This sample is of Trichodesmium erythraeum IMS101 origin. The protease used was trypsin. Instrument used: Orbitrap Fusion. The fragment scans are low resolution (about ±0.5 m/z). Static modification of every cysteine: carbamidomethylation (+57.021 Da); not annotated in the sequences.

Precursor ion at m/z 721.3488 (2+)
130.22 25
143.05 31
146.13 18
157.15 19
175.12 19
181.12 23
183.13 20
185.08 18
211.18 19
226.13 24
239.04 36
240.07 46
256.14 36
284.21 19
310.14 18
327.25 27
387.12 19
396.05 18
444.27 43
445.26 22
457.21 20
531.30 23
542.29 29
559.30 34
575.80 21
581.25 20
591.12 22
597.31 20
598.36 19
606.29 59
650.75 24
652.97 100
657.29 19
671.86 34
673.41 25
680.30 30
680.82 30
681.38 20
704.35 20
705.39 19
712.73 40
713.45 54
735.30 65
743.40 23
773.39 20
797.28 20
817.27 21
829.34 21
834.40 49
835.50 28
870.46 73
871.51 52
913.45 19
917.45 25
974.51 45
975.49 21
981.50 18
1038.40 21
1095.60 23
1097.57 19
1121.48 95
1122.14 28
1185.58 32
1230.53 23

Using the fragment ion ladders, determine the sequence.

Since the precursor at m/z 721.3488 has charge 2+, its neutral mass is 1440.683 Da.

y series read C-terminus first; origin at water plus a proton (19.018):
y1 175.12: +156.10 = R
y(n) 606.29: +431.17 = an unread stretch
y(n) 735.30: +129.01 = E
y(n) 834.40: +99.10 = V
y(n) 981.50: +147.10 = possibly F, or M(+15.99)
y(n) 1038.40: +56.90 = G
y(n) 1185.58: +147.18 = F
MH+ exceeds the last y ion by 256.11, corresponding to possibly K/Q + K/Q

Sequence with mass gaps: (256.11 Da)FG(147.10 Da)VE(431.17 Da)R.

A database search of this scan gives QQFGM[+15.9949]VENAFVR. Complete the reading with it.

256.11 = QQ (calculated 256.117)
147.10 = M[+15.9949] (calculated 147.035)
431.17 = NAFV (calculated 431.217)
Peptide mass: 1440.682 Da (calculated).

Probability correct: 0.99
Peak identities: 157.15: y1-H2O+, 175.12: y1+, 239.04: b2-H2O+, 240.07: b2-NH3+, 256.14: y2-H2O+, 387.12: b3-NH3+, 444.27: b4-NH3+, 591.12: b5-NH3+, 606.29: y5+, 657.29: y11++, 712.73: p-H2O++, 735.30: y6+, 834.40: y7+, 835.50: y7+ M+1, 981.50: y8+, 1038.40: y9+, 1185.58: y10+